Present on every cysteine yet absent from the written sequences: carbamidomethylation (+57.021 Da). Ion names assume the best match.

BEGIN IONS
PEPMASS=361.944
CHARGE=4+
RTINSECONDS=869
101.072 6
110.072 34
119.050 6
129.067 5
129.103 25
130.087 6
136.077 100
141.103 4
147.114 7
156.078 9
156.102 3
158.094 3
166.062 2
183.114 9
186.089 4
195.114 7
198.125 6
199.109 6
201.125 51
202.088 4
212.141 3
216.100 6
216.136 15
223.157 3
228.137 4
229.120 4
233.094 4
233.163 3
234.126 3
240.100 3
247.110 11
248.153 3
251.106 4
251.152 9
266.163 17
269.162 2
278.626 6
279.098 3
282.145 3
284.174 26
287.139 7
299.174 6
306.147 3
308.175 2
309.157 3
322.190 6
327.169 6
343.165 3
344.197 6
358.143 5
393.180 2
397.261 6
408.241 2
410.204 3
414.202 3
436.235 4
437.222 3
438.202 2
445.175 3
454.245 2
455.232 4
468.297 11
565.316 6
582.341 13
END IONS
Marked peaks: 136.077 imm(Y), 201.125 int. DL-CO, 110.072 imm(H), 284.174 y2, 129.103 y1-H2O, 266.163 y2-H2O, 216.136 b2, 582.341 y5, 468.297 y4, 251.152 int. LH, 147.114 y1, 327.169 b3-NH3, 198.125 b2-H2O, 565.316 y5-NH3, 216.100 int. SQ, 397.261 y3, 101.072 imm(Q), 322.190 int. ALH, 299.174 int. LNA, 130.087 y1-NH3, 199.109 b2-NH3, 344.197 b3, 229.120 int. DL, 186.089 int. NA, 436.235 int. NALH, 455.232 b4-NH3, 228.137 int. LN, 251.106 int. YD-CO, 279.098 int. YD, 343.165 int. DLN, 158.094 int. NA-CO, 309.157 b5-H2O(2+), 414.202 int. DLNA, 223.157 int. LH-CO, 454.245 b4-H2O
Peptide call: KSQQYDLNALHK (very strong, 99%)
PTMs: none; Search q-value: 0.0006; Stretches of unproven order: K1-S2, Q4-L7

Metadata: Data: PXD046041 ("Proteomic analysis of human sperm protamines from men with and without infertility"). Biological source: Homo sapiens. The sample: material: sperm; extract: acid-extracted protamines, gel bands of protamine 1 and 2. Digested with trypsin. The peptides were measured on Orbitrap Fusion Lumos.